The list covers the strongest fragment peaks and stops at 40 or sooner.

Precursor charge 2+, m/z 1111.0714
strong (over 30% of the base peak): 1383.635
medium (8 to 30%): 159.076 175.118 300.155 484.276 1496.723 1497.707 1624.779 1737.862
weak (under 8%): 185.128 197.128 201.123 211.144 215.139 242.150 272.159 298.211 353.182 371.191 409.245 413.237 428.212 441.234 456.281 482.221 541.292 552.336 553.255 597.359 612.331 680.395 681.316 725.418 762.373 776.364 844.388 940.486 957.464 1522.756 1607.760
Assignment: ALLE(+57.02)LQLPAEELYQAFC(+57.02)R, probability 0.75 or (+57.02)-ALLELQLPAEELYQAFC(+57.02)R, probability 0.10
Same sequence; the site is what is uncertain.
Protein's organism: Phaeodactylum tricornutum; Precursor neutral mass: 2220.128 Da
Assignments for the first candidate: y11 (1383.635), y12 (1496.723), y14 (1737.862), b4 (484.276), y13 (1624.779), internal LE(+57.02) (300.155), y1 (175.118), b2 (185.128), internal LLE(+57.02) (413.237), b5 (597.359), b6 (725.418), y7 (957.464), internal LQ (242.150), b3 (298.211), y13-NH3 (1607.760), y4 (553.255), internal E(+57.02)LQ (428.212), a4 (456.281), y3 (482.221), y5 (681.316), internal LE(+57.02)-CO (272.159), internal LP (211.144)

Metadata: Taxonomy: Phaeodactylum tricornutum. Experimental condition: material: cells. Proteins were cut into peptides with trypsin. Spectra were acquired on Q Exactive Plus.